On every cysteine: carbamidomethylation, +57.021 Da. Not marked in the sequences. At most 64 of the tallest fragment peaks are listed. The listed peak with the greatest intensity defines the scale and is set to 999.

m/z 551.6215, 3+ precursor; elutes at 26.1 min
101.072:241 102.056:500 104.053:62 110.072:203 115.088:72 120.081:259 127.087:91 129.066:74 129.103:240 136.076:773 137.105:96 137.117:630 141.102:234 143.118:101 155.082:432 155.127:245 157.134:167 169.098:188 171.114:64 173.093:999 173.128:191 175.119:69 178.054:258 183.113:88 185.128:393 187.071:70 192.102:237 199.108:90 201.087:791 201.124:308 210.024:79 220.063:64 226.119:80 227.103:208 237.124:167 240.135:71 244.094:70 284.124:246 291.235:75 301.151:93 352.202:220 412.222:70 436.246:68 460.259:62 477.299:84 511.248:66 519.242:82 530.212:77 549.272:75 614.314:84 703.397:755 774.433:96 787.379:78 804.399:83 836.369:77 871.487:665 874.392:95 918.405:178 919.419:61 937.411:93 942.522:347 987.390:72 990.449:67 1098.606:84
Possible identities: {"AEAGPEGVAPAPEGEK(+8.01)K(+8.01)": "99%"}
Chemical formula: C58[13C]12H113N15[15N]4O26; Calculated mass: 1651.8388 Da; Precursor mass error: +2.3 ppm; Matched intensity: 47%; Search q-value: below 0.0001; From protein: Hypoxia up-regulated protein 1 (HYOU1, Q9Y4L1); Measured neutral mass: 1651.843 Da; Order not fixed by the main ion series: A1-E2, A3-E6, G7-V8, P12-E13, G14-E15
Assignments:
101.072 241 unknown
102.056 500 immonium E
104.053 62 unknown
110.072 203 unknown
115.088 72 unknown
120.081 259 unknown
127.087 91 unknown
129.066 74 unknown
129.103 240 unknown
136.076 773 unknown
137.105 96 unknown
137.117 630 y1-H2O
141.102 234 unknown
143.118 101 unknown
155.082 432 unknown
155.127 245 y1
157.134 167 unknown
169.098 188 unknown
171.114 64 unknown
173.093 999 a2
173.128 191 unknown
175.119 69 unknown
178.054 258 unknown
183.113 88 unknown
185.128 393 unknown
187.071 70 unknown
192.102 237 unknown
199.108 90 unknown
201.087 791 b2
201.124 308 unknown
210.024 79 unknown
220.063 64 unknown
226.119 80 internal AGP
227.103 208 unknown
237.124 167 unknown
240.135 71 internal APA
244.094 70 unknown
284.124 246 internal GPE
291.235 75 y2
301.151 93 unknown
352.202 220 y6 2+
412.222 70 unknown
436.246 68 y8 2+
460.259 62 unknown
477.299 84 y4
511.248 66 unknown
519.242 82 unknown
530.212 77 unknown
549.272 75 internal PEGEK(+8.01)
614.314 84 unknown
703.397 755 y6
774.433 96 y7
787.379 78 unknown
804.399 83 unknown
836.369 77 unknown
871.487 665 y8
874.392 95 unknown
918.405 178 unknown
919.419 61 unknown
937.411 93 unknown
942.522 347 y9
987.390 72 unknown
990.449 67 unknown
1098.606 84 y11

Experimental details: Experimental condition: organism: Homo sapiens; hepatitis C virus; strain: Huh7.5; material: cell lysate streptavidin pull-down; extract: biotinylated proteins, streptavidin enrichment, in-gel trypsin digest. The peptides result from digestion with trypsin. Note that the data were acquired on Q Exactive with HCD fragmentation.